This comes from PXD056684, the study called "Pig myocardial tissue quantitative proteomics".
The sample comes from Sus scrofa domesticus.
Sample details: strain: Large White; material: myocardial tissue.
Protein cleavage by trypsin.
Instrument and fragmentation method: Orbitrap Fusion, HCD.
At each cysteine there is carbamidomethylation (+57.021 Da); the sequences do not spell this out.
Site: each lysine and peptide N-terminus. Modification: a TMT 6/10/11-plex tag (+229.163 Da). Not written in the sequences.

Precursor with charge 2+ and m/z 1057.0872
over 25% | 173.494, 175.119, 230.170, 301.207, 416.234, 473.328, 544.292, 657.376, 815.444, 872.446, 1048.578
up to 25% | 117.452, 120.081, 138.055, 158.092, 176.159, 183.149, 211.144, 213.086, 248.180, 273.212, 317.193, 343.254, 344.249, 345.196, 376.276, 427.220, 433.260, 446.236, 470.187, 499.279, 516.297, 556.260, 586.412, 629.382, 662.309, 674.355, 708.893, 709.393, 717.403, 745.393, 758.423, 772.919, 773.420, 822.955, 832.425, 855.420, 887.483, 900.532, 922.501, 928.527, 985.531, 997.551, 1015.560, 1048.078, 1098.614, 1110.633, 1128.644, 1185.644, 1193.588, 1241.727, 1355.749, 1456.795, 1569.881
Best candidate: ADQLTGLSLLPLSEEAAR
How sure: 99%
PTMs: only the fixed ones | Elemental formula: C89[13C]4H158N23[15N]O31 | Monoisotopic mass: 2112.1629 Da | Share of listed intensity explained: 70% | Cleavages seen: 14 of 17 | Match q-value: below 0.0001 | Stretches of unproven order: P11-L12, S13-E14
Explained peaks: y1-NH3 158.092 | y1 175.119 | int LP-CO 183.149 | int LP 211.144 | cleaved tag 230.170 | a1 273.212 | b1 301.207 | y3 317.193 | b2 416.234 | int PLSE 427.220 | y4 446.236 | a3 516.297 | b3 544.292 | int PLSEE 556.260 | a4 629.382 | b4 657.376 | y6 662.309 | b5 758.423 | b6 815.444 | y8-NH3 855.420 | y8 872.446 | a7 900.532 | b7 928.527 | y9 985.531 | b8-H2O 997.551 | b8 1015.560 | parent-H2O 2+ 1048.078 | parent-NH3 2+ 1048.578 | y10 1098.614 | b9-H2O 1110.633 | b9 1128.644 | y11 1185.644 | b10 1241.727 | y13 1355.749 | y14 1456.795 | y15 1569.881